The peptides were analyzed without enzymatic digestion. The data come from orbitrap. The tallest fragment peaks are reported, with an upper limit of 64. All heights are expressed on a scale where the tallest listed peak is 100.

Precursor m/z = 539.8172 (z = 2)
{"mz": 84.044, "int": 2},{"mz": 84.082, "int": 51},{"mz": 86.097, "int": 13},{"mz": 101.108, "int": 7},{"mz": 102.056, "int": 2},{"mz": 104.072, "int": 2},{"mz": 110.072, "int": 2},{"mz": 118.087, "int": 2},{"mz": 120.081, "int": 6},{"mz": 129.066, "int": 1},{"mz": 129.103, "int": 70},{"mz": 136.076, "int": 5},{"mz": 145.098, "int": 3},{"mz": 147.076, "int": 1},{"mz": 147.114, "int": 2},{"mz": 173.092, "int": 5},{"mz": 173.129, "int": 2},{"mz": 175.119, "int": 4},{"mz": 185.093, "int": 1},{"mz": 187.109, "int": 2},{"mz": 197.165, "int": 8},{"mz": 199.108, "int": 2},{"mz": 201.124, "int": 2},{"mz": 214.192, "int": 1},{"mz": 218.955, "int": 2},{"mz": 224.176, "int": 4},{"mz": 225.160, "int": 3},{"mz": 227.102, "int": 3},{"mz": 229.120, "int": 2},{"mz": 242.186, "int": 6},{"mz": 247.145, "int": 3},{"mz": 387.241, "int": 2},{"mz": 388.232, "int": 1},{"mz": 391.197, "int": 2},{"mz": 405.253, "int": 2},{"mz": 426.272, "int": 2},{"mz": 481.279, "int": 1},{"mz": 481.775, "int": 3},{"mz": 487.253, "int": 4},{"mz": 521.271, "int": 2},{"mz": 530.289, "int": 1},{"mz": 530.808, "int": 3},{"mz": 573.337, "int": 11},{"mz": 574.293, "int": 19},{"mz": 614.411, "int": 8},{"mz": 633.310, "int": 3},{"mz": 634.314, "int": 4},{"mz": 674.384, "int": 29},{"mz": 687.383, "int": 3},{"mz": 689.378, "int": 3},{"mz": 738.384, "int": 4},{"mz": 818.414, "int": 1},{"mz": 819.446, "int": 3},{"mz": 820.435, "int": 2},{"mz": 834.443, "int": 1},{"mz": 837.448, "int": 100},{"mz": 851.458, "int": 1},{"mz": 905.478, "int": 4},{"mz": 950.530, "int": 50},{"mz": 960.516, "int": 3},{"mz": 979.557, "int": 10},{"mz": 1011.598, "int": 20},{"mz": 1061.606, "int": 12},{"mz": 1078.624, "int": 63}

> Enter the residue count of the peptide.
Its length is 9 residues.

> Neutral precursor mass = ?
Taking the proton mass 1.00728 off the m/z and then multiplying by 2 gives 1077.620 Da.

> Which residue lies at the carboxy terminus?
V, valine.

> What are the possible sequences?
KLYTGLREV
Estimated confidence: 0.99

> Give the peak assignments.
imm(E-H2O) = 84.044 | imm(K-NH3) = 84.082 | imm(L/I) = 86.097 | a1 = 101.108 | imm(E) = 102.056 | y1 = 118.087 | imm(Y) = 136.076 | a2 = 214.192 | b2-H2O = 224.176 | b2-NH3 = 225.160 | y2-H2O = 229.120 | b2 = 242.186 | b3-H2O = 387.241 | b3 = 405.253 | b8^2+ = 481.279 | precursor-H2O^2+ = 530.808 | y5 = 573.337 | y6 = 674.384 | y7-H2O = 819.446 | y7-NH3 = 820.435 | y7 = 837.448 | y8 = 950.530 | precursor = 1078.624

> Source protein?
Cullin-3 (CUL3, Q13618), residues 72 to 80.

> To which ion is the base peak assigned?
Identity of m/z 837.448: y7 - the last 7 residues (YTGLREV), charge 1+.